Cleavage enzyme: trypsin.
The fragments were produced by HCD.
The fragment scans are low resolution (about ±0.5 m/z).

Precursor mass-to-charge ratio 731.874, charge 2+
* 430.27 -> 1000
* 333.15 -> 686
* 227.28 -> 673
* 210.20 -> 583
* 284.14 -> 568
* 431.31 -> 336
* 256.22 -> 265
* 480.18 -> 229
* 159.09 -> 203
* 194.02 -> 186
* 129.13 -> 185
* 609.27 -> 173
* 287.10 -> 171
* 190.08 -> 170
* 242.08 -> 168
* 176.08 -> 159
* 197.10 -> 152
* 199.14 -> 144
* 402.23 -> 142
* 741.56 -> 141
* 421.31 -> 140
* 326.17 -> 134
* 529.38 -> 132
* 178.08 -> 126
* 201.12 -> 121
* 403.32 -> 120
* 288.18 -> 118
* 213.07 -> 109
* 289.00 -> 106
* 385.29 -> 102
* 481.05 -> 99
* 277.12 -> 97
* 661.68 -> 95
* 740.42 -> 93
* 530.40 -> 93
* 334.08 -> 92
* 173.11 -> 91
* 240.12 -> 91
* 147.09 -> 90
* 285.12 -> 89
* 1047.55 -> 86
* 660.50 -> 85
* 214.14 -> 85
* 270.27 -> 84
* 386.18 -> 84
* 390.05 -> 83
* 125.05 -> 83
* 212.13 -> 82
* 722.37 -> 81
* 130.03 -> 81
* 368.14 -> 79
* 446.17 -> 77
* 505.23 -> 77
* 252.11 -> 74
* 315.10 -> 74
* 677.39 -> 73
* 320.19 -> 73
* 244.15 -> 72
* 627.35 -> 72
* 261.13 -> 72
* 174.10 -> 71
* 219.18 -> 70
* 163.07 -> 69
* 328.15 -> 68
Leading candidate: [+57.0215]-C[+57.0215]DFEILVVPWK, leaning
Neutral mass: 1461.733 Da
Peaks accounted for: 129.13 (y1-H2O+); 147.09 (y1+); 159.09 (Imm-W); 190.08 (a1+); 315.10 (b2-H2O+); 333.15 (b2+ or y2+); 430.27 (y3+); 431.31 (y3+ 13C); 480.18 (b3+); 481.05 (b3+ 13C); 529.38 (y4+); 609.27 (b4+); 722.37 (b5+); 741.56 (y6+)